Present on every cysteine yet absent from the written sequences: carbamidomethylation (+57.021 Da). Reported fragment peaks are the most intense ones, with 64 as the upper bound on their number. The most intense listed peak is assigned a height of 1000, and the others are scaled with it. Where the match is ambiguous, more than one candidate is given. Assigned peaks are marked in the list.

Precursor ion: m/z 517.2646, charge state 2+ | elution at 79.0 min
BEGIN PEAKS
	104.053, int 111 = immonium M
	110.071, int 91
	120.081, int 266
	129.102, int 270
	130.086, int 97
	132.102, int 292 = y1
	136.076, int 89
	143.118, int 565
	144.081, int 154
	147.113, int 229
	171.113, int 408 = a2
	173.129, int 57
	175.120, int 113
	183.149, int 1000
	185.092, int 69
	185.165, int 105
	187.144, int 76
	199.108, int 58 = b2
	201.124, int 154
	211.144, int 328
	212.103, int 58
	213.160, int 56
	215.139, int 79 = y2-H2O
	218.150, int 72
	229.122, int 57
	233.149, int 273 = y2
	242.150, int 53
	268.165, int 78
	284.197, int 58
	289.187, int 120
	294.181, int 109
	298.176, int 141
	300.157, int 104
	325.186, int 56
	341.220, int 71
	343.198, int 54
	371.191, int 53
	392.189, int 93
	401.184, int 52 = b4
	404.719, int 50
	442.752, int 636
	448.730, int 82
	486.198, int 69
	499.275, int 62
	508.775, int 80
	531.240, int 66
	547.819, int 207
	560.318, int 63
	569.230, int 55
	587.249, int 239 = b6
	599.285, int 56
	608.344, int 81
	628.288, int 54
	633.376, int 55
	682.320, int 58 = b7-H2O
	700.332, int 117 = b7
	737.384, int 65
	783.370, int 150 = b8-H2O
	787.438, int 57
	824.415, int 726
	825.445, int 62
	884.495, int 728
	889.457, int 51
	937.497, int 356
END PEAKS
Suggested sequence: TPMAGEITTI - 0.99
Modifications: none; Chemical formula: C44H76N10O16S; Calculated mass: 1032.5161 Da; Precursor mass error: -1.5 ppm; Backbone bonds with an ion: 6 of 9; Measured neutral mass: 1032.515 Da; Order taken from the database: T1-P2, M3-A4, G5-E6
Probably co-isolated: AVLGLPIPNIKQER, 3+, precursor 516.65. Ions: y1 175.120, b3 284.197, b4 341.220, y4 560.318, y6 787.438, y7 884.495

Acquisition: The digestion used trypsin. Spectra from Orbitrap Exploris 480, fragmentation method HCD.